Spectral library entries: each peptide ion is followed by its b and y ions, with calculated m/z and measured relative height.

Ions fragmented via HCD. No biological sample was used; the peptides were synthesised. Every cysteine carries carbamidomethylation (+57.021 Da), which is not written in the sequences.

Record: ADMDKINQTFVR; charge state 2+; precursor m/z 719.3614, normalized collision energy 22
[
{175.119, 132} (y1+)
{187.071, 47} (b2+)
{274.187, 58} (y2+)
{318.112, 11} (b3+)
{421.256, 70} (y3+)
{433.139, 190} (b4+)
{503.296, 313} (y8++)
{522.303, 117} (y4+)
{560.809, 147} (y9++)
{561.234, 123} (b5+)
{626.329, 999} (y10++)
{650.362, 83} (y5+)
{674.318, 287} (b6+)
{683.843, 100} (y11++)
{764.405, 520} (y6+)
{788.361, 58} (b7+)
{877.489, 508} (y7+)
{916.419, 59} (b8+)
{1005.584, 83} (y8+)
{1017.467, 51} (b9+)
{1120.611, 72} (y9+)
{1164.535, 27} (b10+)
{1263.604, 65} (b11+)
]

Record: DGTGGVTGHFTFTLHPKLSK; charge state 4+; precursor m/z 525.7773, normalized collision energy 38
[
{147.113, 254} (y1+)
{173.056, 190} (b2+)
{234.145, 257} (y2+)
{274.103, 89} (b3+)
{286.692, 102} (y5++)
{347.229, 293} (y3+)
{355.221, 95} (y6++)
{475.324, 153} (y4+)
{485.942, 32} (y12+++)
{504.949, 21} (y13+++)
{510.244, 16} (b15+++)
{538.631, 76} (y14+++)
{572.377, 999} (y5+)
{586.345, 75} (y10++)
{659.880, 82} (y11++)
{709.436, 226} (y6+)
{728.409, 33} (y12++)
{807.444, 66} (y14++)
{822.520, 33} (y7+)
{913.999, 19} (y17++)
{923.567, 80} (y8+)
{1070.636, 53} (y9+)
{1171.683, 77} (y10+)
{1318.752, 55} (y11+)
]

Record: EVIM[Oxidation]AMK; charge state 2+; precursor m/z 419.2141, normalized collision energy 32
[
{147.113, 564} (y1+)
{278.153, 459} (y2+)
{305.159, 258} (y5++)
{349.190, 707} (y3+)
{496.226, 999} (y4+)
{609.310, 947} (y5+)
]

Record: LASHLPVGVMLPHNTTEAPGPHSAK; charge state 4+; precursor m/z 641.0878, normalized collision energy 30
[
{147.113, 192} (y1+)
{185.128, 46} (b2+)
{270.150, 115} (y5++)
{305.182, 68} (y3+)
{310.182, 741} (b6++)
{347.188, 952} (y7++)
{382.706, 154} (y8++)
{409.219, 256} (b4+)
{437.761, 55} (b9++)
{481.904, 63} (y14+++)
{522.303, 727} (b5+)
{539.294, 191} (y5+)
{596.302, 259} (y17+++)
{596.315, 259} (y6+)
{673.826, 154} (y13++)
{680.683, 53} (y20+++)
{693.368, 999} (y7+)
{718.425, 57} (b7+)
{722.352, 592} (y14++)
{764.405, 132} (y8+)
{775.446, 298} (b8+)
{778.894, 164} (y15++)
{784.424, 52} (b15++)
{844.415, 230} (y16++)
{874.515, 280} (b9+)
{893.448, 110} (y9+)
{899.469, 195} (b17++)
{922.460, 239} (y18++)
{934.988, 116} (b18++)
{1005.555, 153} (b10+)
{1020.520, 103} (y20++)
{1209.586, 44} (y12+)
]

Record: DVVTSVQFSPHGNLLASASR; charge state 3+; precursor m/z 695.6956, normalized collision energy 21
[
{175.119, 27} (y1+)
{215.103, 499} (b2+)
{314.171, 286} (b3+)
{415.219, 128} (b4+)
{491.257, 19} (y5+)
{502.251, 18} (b5+)
{513.278, 57} (y10++)
{561.804, 115} (y11++)
{601.319, 28} (b6+)
{604.341, 24} (y6+)
{605.320, 193} (y12++)
{678.855, 219} (y13++)
{742.884, 329} (y14++)
{792.418, 330} (y15++)
{797.915, 24} (b15++)
{831.468, 34} (y8+)
{835.934, 475} (y16++)
{886.458, 999} (y17++)
{912.468, 23} (b18++)
{935.992, 512} (y18++)
{963.478, 29} (b9+)
{1122.601, 24} (y11+)
]

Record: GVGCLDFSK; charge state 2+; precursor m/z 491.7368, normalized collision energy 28
[
{147.113, 21} (y1+)
{157.097, 247} (b2+)
{214.119, 33} (b3+)
{234.145, 46} (y2+)
{374.149, 13} (b4+)
{381.213, 77} (y3+)
{385.181, 39} (y6++)
{413.692, 64} (y7++)
{463.226, 28} (y8++)
{487.233, 4} (b5+)
{496.240, 100} (y4+)
{602.260, 4} (b6+)
{609.324, 199} (y5+)
{749.329, 4} (b7+)
{769.355, 86} (y6+)
{826.376, 999} (y7+)
{836.361, 3} (b8+)
]

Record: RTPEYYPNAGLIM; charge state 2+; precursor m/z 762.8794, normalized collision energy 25
[
{150.058, 89} (y1+)
{258.156, 35} (b2+)
{263.142, 588} (y2+)
{376.226, 23} (y3+)
{433.248, 12} (y4+)
{454.219, 16} (b7++)
{484.251, 39} (b4+)
{504.285, 13} (y5+)
{511.241, 65} (b8++)
{546.759, 232} (b9++)
{575.270, 823} (b10++)
{618.328, 53} (y6+)
{631.812, 678} (b11++)
{647.315, 130} (b5+)
{688.354, 172} (b12++)
{715.381, 193} (y7+)
{810.378, 437} (b6+)
{878.444, 64} (y8+)
{907.431, 10} (b7+)
{1021.474, 76} (b8+)
{1041.507, 8} (y9+)
{1092.511, 118} (b9+)
{1149.532, 628} (b10+)
{1262.616, 999} (b11+)
{1267.603, 9} (y11+)
{1375.700, 45} (b12+)
]

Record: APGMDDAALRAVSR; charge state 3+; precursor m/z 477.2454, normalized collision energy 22
[
{169.097, 138} (b2+)
{175.119, 8} (y1+)
{226.119, 26} (b3+)
{351.224, 3} (y6++)
{357.159, 21} (b4+)
{361.219, 2} (y3+)
{386.743, 4} (y7++)
{422.262, 107} (y8++)
{432.257, 5} (y4+)
{472.186, 7} (b5+)
{479.775, 72} (y9++)
{499.740, 4} (b10++)
{537.289, 216} (y10++)
{584.793, 4} (b12++)
{587.213, 17} (b6+)
{602.809, 95} (y11++)
{631.320, 999} (y12++)
{679.846, 136} (y13++)
{729.287, 2} (b8+)
]

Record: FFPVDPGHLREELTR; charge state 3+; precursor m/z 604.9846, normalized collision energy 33
[
{175.119, 35} (y1+)
{276.167, 3} (y2+)
{295.144, 31} (b2+)
{389.251, 11} (y3+)
{392.197, 3} (b3+)
{402.222, 2} (y6++)
{458.764, 3} (y7++)
{518.293, 8} (y4+)
{527.294, 5} (y8++)
{555.804, 10} (y9++)
{583.809, 7} (b10++)
{604.331, 999} (y10++)
{647.336, 6} (y5+)
{661.844, 110} (y11++)
{711.378, 55} (y12++)
{759.905, 236} (y13++)
{833.439, 5} (y14++)
]

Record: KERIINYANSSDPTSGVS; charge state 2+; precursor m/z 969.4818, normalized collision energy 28
[
{349.172, 57} (y4+)
{547.272, 742} (y6+)
{640.414, 157} (b5+)
{662.299, 67} (y7+)
{696.349, 382} (b12++)
{744.876, 56} (b13++)
{754.457, 101} (b6+)
{795.400, 199} (b14++)
{838.916, 204} (b15++)
{867.426, 446} (b16++)
{916.961, 999} (b17++)
{950.406, 59} (y10+)
{988.557, 140} (b8+)
{1102.600, 210} (b9+)
{1189.632, 83} (b10+)
{1276.664, 55} (b11+)
{1391.691, 551} (b12+)
]

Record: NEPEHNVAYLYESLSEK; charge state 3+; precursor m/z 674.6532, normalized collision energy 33
[
{147.113, 455} (y1+)
{244.093, 377} (b2+)
{276.155, 78} (y2+)
{363.187, 361} (y3+)
{410.683, 129} (b7++)
{428.208, 48} (y7++)
{446.201, 120} (b8++)
{476.271, 83} (y4+)
{527.733, 104} (b9++)
{563.304, 465} (y5+)
{692.346, 556} (y6+)
{721.290, 101} (b6+)
{776.886, 120} (y13++)
{820.358, 156} (b7+)
{855.409, 999} (y7+)
{889.933, 184} (y15++)
{891.396, 484} (b8+)
{968.494, 326} (y8+)
{1054.459, 345} (b9+)
{1131.557, 239} (y9+)
{1167.543, 70} (b10+)
{1202.594, 162} (y10+)
{1415.705, 58} (y12+)
]

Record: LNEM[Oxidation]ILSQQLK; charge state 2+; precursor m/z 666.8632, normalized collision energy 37
[
{147.113, 234} (y1+)
{228.134, 531} (b2+)
{260.197, 231} (y2+)
{302.177, 24} (y5++)
{357.177, 336} (b3+)
{358.719, 7} (y6++)
{388.255, 249} (y3+)
{488.778, 11} (y8++)
{504.212, 210} (b4+)
{516.314, 152} (y4+)
{553.300, 98} (y9++)
{603.346, 999} (y5+)
{617.296, 56} (b5+)
{716.430, 790} (y6+)
{730.380, 11} (b6+)
{829.514, 431} (y7+)
{976.550, 91} (y8+)
{1073.530, 8} (b9+)
{1105.592, 49} (y9+)
{1219.635, 13} (y10+)
]

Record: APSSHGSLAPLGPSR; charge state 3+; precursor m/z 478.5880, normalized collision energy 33
[
{169.097, 64} (b2+)
{175.119, 63} (y1+)
{180.106, 28} (y3++)
{208.616, 16} (y4++)
{256.129, 7} (b3+)
{262.151, 25} (y2+)
{265.158, 14} (y5++)
{269.124, 5} (b6++)
{312.640, 30} (b7++)
{313.685, 594} (y6++)
{349.203, 26} (y7++)
{359.204, 177} (y3+)
{369.182, 150} (b8++)
{404.701, 73} (b9++)
{416.225, 999} (y4+)
{453.227, 69} (b10++)
{480.220, 27} (b5+)
{529.309, 461} (y5+)
{537.242, 18} (b6+)
{546.301, 31} (y11++)
{624.274, 88} (b7+)
{626.362, 827} (y6+)
{633.333, 31} (y13++)
{681.860, 36} (y14++)
{697.399, 55} (y7+)
{737.358, 236} (b8+)
{808.395, 337} (b9+)
{810.483, 8} (y8+)
{897.515, 7} (y9+)
{954.537, 27} (y10+)
]